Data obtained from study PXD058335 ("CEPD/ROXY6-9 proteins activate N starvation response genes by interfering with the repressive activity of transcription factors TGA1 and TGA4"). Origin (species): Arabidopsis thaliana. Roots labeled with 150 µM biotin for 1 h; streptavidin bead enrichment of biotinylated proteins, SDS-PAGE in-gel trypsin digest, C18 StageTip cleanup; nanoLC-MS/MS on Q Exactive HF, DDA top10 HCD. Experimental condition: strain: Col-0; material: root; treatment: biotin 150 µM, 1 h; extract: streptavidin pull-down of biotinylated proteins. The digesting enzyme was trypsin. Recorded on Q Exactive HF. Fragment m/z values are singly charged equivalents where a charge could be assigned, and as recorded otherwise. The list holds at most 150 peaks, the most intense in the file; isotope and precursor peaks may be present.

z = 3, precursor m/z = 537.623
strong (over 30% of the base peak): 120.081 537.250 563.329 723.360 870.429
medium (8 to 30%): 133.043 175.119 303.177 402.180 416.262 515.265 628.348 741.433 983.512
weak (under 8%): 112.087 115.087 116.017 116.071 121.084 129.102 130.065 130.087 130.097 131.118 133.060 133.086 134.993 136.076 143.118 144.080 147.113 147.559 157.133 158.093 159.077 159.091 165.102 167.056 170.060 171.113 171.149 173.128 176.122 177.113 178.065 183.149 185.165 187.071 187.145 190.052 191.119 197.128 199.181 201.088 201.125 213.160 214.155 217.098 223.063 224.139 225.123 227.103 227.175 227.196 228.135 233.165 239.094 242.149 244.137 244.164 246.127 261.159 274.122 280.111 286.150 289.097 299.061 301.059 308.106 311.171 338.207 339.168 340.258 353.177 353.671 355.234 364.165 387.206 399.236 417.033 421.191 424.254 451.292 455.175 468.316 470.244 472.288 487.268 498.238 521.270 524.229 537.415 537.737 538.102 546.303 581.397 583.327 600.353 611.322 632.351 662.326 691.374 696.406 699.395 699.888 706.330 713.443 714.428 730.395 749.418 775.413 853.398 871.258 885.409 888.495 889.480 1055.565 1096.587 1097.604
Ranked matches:
#1 LC[Carbamidomethyl]QLLLFC[Carbamidomethyl]FLQR (0.99)
Formula: C74H119N19O17S2
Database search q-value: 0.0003
Observed mass: 1609.847 Da
Residues whose order the peaks leave open: L1-C2
Peak identities: 723.36 y(5), 120.08 imm. F, 563.33 y(4), 870.43 y(6), 515.27 b(4), 402.18 b(3), 628.35 b(5), 416.26 y(3), 303.18 y(2), 133.04 imm. C(cam), 175.12 y(1), 983.51 y(7), 741.43 b(6), 308.11 internal FC[Carbamidomethyl], 600.35 a(5), 289.10 internal C[Carbamidomethyl]Q, 274.12 b(2), 280.11 internal FC[Carbamidomethyl]-CO, 233.17 internal LF-CO, 611.32 b(5)-NH3, 487.27 a(4), 121.08 imm. F iso1, 286.15 y(2)-NH3, 355.23 internal QLL, 421.19 internal LFC[Carbamidomethyl], 242.15 internal QL, 227.18 internal LL, 261.16 internal LF, 706.33 y(5)-NH3, 199.18 internal LL-CO, 399.24 y(3)-NH3, 340.26 internal LLL, 713.44 a(6), 498.24 b(4)-NH3, 546.30 y(4)-NH3, 468.32 internal QLLL, 214.16 internal QL-CO, 455.18 internal FC[Carbamidomethyl]F, 353.67 y(5)-NH3(2+), 853.40 y(6)-NH3, 158.09 y(1)-NH3, 888.50 b(7), 246.13 a(2), 1096.59 y(8), 176.12 y(1) iso1, 112.09 imm. R-NH3